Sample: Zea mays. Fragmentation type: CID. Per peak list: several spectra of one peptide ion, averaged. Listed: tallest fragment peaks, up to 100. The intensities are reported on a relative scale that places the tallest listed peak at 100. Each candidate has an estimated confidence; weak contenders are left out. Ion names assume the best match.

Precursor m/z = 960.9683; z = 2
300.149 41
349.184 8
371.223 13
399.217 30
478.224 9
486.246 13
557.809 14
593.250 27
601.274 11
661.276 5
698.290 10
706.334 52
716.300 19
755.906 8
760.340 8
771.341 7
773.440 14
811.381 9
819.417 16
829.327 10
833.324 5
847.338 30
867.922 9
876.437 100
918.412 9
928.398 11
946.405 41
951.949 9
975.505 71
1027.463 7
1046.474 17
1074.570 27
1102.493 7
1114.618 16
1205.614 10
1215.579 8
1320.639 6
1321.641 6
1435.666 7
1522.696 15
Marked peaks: b(3) at 300.15, y(3) at 349.18, a(4) at 371.22, b(4) at 399.22, y(4) at 478.22, b(5) at 486.25, y(5) at 593.25, b(6) at 601.27, b(7)-H2O at 698.29, y(6) at 706.33, b(7) at 716.30, y(15)^2 at 811.38, y(7) at 819.42, b(8)-H2O at 829.33, b(8) at 847.34, y(16)^2 at 867.92, y(8) at 876.44, a(9) at 918.41, b(9)-H2O at 928.40, b(9) at 946.41, p-H2O^2 at 951.95, y(9) at 975.51, b(10)-H2O at 1027.46, y(10) at 1074.57, b(11) at 1102.49, y(11) at 1205.61, b(12) at 1215.58, y(12) at 1320.64, y(12) M+1 at 1321.64, y(13) at 1435.67, y(14) at 1522.70
Possible sequences:
- GELVSDDMVVGIIDEAMK [near certain]
Modified residues: none
Molecular formula: C81H137N19O30S2
Calculated monoisotopic mass: 1919.9220 Da
Bond coverage: 14 of 17
Order not fixed by the main ion series: G1-E2, A16-K18